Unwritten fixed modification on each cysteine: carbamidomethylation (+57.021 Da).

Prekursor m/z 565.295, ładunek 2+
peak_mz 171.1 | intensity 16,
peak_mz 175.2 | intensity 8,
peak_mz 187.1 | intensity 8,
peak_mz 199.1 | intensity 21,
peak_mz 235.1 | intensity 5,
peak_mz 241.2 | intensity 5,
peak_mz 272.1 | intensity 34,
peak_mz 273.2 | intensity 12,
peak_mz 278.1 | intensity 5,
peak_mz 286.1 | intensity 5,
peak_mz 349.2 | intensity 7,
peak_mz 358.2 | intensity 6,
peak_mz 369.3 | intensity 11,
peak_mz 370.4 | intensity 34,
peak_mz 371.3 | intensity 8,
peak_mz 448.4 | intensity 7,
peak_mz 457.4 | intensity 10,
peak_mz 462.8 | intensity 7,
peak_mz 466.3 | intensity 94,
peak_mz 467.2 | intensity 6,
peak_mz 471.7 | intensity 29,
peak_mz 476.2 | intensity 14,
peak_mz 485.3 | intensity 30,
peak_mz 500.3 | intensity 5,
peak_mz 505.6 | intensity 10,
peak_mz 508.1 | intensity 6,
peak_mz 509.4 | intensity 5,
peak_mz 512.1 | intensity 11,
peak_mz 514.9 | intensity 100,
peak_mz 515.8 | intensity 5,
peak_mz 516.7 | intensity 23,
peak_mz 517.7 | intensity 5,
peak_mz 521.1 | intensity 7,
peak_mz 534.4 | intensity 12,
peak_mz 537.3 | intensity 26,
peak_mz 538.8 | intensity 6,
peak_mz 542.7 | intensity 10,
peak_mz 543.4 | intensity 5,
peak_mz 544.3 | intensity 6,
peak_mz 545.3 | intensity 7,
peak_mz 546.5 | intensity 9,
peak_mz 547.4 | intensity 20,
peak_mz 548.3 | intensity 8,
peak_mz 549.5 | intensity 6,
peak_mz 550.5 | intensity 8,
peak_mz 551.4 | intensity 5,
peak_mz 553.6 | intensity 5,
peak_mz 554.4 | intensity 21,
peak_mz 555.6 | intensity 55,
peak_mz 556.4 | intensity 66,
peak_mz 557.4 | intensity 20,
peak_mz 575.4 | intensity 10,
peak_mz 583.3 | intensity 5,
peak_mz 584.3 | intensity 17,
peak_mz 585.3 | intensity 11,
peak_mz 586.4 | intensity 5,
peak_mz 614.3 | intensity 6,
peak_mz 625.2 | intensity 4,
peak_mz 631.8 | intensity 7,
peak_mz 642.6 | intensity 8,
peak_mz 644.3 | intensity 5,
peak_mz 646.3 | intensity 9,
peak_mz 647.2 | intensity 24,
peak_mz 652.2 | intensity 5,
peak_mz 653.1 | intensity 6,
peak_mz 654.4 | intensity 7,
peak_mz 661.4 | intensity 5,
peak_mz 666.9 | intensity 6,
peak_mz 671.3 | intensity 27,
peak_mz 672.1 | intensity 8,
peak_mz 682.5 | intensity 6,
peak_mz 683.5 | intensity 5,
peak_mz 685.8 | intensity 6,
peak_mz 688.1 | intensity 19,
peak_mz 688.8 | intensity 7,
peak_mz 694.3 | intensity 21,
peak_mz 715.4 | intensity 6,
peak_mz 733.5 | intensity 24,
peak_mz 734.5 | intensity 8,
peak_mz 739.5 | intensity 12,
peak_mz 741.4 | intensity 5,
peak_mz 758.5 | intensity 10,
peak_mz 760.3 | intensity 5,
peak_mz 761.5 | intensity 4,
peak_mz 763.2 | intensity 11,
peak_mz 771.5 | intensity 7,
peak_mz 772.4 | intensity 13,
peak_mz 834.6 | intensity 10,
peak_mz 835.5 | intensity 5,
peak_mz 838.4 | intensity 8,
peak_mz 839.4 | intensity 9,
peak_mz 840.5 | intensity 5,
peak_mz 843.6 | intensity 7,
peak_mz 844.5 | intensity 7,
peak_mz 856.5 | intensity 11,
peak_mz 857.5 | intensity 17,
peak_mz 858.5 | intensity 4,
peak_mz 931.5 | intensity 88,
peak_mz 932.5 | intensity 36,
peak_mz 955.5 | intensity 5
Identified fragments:
175.2 → y1 +R
476.2 → y4 +SVD
575.4 → y5 +V
646.3 → y6 +A
733.5 → y7 +S
834.6 → y8 +T
931.5 → y9 +P
466.3 → y9(2+)
514.9 → y10(2+) +P
199.1 → b2 +TP
654.4 → b7
741.4 → b8 +S
840.5 → b9 +V
955.5 → b10 +D
715.4 → y7-18
278.1 → b3-18
537.3 → b6-18
171.1 → a2
369.3 → a4
556.4 → p-18(2+)
734.5 → y7 isotope
835.5 → y8 isotope
932.5 → y9 isotope
Proposed sequence: TPPTSAVSVDR [high]
Mods: none; Elemental formula: C47H80N14O18; Calculated monoisotopic mass: 1128.5775 Da; Share of listed intensity explained: 41%; Bonds covered: 10 of 10; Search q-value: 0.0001; From protein: Dehydrogenase-like protein (Tb03.27F10.410, Q57WY0); Residues: 252-262; Protein's organism: Trypanosoma brucei; Measured neutral mass: 1128.575 Da; Order not shown by the fragments: none

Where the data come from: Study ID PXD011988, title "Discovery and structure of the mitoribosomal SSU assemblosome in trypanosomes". The sample was prepared from Trypanosoma brucei brucei TREU927. The sample: strain: TREU927; material: affinity-purified mitoribosomal small subunit assembly intermediate. Proteins were digested with trypsin. Instrument: LTQ Orbitrap Elite. Expect fragment mass errors of up to 0.5 m/z.